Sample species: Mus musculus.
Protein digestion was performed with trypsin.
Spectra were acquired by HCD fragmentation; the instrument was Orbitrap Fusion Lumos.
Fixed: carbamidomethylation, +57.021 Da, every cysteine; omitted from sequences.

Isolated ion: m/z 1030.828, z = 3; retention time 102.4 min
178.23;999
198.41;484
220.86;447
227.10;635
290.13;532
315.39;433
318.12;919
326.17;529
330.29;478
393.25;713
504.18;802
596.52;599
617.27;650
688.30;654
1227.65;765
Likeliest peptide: unassigned
Measured neutral mass: 3089.462 Da